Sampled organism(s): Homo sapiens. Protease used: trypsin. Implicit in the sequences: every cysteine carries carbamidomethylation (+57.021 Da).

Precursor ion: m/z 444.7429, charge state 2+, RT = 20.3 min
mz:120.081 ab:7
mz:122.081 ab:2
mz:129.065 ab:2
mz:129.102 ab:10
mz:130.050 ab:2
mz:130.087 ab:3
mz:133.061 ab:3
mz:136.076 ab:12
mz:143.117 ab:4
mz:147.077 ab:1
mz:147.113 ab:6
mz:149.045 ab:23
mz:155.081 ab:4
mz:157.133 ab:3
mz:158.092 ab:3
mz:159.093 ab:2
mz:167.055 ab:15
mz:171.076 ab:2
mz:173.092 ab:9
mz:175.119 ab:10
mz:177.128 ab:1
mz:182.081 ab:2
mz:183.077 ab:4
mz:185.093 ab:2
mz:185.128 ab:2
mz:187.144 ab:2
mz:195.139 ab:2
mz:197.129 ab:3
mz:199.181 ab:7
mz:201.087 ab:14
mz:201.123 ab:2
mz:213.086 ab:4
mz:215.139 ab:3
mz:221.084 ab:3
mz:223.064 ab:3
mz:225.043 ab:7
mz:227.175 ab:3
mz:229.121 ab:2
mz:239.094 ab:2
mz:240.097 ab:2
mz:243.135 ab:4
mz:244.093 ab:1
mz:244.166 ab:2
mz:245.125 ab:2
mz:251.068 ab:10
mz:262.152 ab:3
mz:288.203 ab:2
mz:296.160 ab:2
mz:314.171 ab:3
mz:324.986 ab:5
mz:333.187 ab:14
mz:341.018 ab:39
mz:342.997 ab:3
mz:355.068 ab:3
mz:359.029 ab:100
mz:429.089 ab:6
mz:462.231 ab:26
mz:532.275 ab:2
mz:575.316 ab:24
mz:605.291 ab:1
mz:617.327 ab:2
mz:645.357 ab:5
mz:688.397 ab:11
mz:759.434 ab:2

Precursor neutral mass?
(m/z − 1.00728) × 2 = 887.471 Da.

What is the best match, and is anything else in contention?
EALLQ[+0.9840]ASR, probability 0.99

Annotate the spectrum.
y4 = 462.231 | y5 = 575.316 | b2 = 201.087 | y3 = 333.187 | y6 = 688.397 | y1 = 175.119 | a2 = 173.092 | b2-H2O = 183.077 | y1-NH3 = 158.092 | y2 = 262.152 | b3 = 314.171 | y7 = 759.434 | b3-H2O = 296.160 | y2-NH3 = 245.125

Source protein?
Moesin (MSN, P26038), residues 401 to 408.

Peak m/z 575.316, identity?
What appears at m/z 575.316 is y5, namely the last 5 residues (LQASR), charge 1+.

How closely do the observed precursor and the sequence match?
The expected m/z is 444.7429, making the error 0.0 ppm.

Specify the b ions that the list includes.
b2 and b3.